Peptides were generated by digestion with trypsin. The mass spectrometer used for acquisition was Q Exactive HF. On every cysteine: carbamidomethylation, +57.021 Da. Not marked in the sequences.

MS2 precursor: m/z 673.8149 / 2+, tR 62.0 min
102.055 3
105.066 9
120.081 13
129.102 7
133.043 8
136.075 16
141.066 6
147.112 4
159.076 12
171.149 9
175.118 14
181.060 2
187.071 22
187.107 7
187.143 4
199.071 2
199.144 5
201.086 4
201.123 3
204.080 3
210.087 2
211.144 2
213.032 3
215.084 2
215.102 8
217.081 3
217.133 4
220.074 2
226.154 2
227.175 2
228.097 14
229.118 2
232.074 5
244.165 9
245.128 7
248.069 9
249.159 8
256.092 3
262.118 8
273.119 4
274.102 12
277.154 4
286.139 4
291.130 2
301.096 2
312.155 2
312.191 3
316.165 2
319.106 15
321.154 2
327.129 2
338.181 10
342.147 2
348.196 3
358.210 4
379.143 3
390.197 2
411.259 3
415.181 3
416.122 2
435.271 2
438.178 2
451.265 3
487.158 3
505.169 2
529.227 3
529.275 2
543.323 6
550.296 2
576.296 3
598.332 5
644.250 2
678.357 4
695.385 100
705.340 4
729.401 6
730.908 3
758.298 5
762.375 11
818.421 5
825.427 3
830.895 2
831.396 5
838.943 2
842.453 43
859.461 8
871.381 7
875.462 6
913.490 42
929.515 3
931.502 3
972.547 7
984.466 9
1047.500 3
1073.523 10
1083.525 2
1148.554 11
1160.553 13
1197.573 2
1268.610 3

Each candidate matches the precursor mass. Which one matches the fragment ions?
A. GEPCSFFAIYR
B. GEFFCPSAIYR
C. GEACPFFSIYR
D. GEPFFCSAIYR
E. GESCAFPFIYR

(E)
Count the b and y ions that match: 5 for A, 5 for B, 5 for C, 5 for D and 13 for E.

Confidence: confident, 99%
Peak identities:
  175.118 y1
  338.181 y2
  451.265 y3
  598.332 y4
  695.385 y5
  348.196 y5 2+
  842.453 y6
  913.490 y7
  1073.523 y8
  1160.553 y9
  187.071 b2
  274.102 b3
  505.169 b5
  321.154 y2-NH3
  678.357 y5-NH3
  825.427 y6-NH3
  256.092 b3-H2O
  416.122 b4-H2O
  487.158 b5-H2O
  159.076 a2
  199.071 internal ES-H2O
  204.080 internal CA-CO
  217.081 internal ES
  217.133 internal FP-CO
  220.074 internal SC-CO
  232.074 internal CA
  245.128 internal FP
  248.069 internal SC
  249.159 internal IY-CO
  277.154 internal IY
  301.096 internal SCA-H2O
  316.165 internal AFP
  319.106 internal SCA
  358.210 internal PFI
  379.143 internal CAF
  102.055 Imm-E
  120.081 Imm-F
  133.043 Imm-C(cam)
  136.075 Imm-Y